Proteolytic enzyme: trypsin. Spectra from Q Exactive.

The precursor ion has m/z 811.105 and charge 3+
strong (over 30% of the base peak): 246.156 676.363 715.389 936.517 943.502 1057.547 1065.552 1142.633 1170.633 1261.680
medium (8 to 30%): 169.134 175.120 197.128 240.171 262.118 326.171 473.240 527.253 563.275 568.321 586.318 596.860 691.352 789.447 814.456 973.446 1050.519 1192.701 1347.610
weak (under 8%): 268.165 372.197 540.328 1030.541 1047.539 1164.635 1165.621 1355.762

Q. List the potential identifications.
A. TRNPVFVENLPVEFILTTDAR
Confidence in the match: very high, 99%
Competing matches: none

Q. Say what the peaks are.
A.
169.134	internal PV-CO
175.120	y(1)
197.128	internal PV
246.156	y(2)
326.171	internal PVE
372.197	b(3)
473.240	internal PVEF
540.328	a(5)
563.275	y(5)
568.321	b(5)
676.363	y(6)
715.389	b(6)
789.447	y(7)
814.456	b(7)
936.517	y(8)
943.502	b(8)
1030.541	y(18)++
1047.539	y(9)-H2O
1057.547	b(9)
1065.552	y(9)
1142.633	a(10)
1164.635	y(10)
1165.621	y(20)++
1170.633	b(10)
1261.680	y(11)